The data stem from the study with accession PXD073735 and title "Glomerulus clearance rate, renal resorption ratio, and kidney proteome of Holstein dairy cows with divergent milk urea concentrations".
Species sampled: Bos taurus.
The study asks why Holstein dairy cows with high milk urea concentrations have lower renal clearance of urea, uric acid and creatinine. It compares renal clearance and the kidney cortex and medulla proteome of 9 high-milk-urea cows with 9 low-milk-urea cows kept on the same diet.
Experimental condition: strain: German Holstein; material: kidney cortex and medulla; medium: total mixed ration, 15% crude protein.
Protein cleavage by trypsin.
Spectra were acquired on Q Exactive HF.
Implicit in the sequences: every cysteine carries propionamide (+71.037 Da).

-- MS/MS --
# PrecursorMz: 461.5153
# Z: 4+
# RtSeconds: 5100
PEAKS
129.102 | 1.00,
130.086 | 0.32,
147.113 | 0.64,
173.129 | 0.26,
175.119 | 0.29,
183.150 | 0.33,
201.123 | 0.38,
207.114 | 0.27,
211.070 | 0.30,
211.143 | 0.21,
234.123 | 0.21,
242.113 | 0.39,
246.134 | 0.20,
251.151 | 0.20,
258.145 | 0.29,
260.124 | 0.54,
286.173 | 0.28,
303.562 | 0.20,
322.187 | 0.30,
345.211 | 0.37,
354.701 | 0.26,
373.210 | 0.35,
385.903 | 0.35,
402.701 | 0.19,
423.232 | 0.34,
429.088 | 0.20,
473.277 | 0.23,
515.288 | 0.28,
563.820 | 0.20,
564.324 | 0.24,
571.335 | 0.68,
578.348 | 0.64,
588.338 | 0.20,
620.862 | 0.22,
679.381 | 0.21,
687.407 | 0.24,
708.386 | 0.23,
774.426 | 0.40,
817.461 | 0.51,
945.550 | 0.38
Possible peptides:
1. TSAILSDPLKVELTVEK (0.90)
PTMs: none
Elemental formula: C82H143N19O28
Precursor error: -1.6 ppm
Intensity explained: 63%
Cleavages seen: 7 of 16
Source protein: Ganglioside GM2 activator (GM2A, E1BI28)
Protein's organism: Bos taurus
Precursor neutral mass: 1842.032 Da
Order taken from the database: T1-A3, S6-D7, P8-L9, V11-E16
Matched peaks: 147.113 is y1, 817.461 is y7, 945.550 is y8, 473.277 is y8^2, 578.348 is y10^2, 385.903 is y10^3, 679.381 is y12^2, 260.124 is b3, 373.210 is b4, 129.102 is y1-H2O, 130.086 is y1-NH3, 258.145 is y2-H2O, 571.335 is y5-H2O, 286.173 is y5-H2O^2, 242.113 is b3-H2O, 345.211 is a4, 173.129 is internal LS-CO, 183.150 is internal PL-CO, 201.123 is internal LS, 211.143 is internal PL